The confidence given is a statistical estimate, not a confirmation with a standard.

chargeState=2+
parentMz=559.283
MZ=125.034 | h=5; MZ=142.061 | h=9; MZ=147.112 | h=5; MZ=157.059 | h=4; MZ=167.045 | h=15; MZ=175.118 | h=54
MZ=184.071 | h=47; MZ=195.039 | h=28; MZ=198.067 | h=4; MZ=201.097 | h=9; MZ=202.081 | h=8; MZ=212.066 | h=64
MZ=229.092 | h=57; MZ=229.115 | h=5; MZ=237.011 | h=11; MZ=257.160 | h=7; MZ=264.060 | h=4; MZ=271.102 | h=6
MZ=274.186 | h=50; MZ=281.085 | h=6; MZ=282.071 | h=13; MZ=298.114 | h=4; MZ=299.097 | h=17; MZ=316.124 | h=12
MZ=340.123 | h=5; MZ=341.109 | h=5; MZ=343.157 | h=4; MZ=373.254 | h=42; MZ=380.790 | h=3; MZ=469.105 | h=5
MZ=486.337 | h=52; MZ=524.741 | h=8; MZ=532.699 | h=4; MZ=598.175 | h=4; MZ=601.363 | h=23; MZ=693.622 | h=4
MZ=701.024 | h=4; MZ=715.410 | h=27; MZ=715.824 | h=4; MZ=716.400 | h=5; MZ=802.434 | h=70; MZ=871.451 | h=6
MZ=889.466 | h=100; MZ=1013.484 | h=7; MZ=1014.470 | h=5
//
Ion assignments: y1 175.118, NS-H2O internal 184.071, a2 201.097, NS internal 202.081, b2-NH3 212.066, b2 229.092, y2-NH3 257.160, y2 274.186, b3-H2O 298.114, b3-NH3 299.097, b3 316.124, NDL internal 343.157, y3 373.254, y4 486.337, y5 601.363, y6 715.410, y7 802.434, y8-H2O 871.451, y8 889.466
Ranked matches:
* NNSSNDLVVR (99%)
Modified residues: none; Elemental formula: C44H76N16O18; Theoretical neutral mass: 1116.5523 Da; Explained intensity: 79%; Bond coverage: 8 of 9; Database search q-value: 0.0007

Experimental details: Cleaved with trypsin. Note that the instrument was Q Exactive. Multiply charged fragments may be listed at their singly charged m/z, since the data were charge-deconvoluted.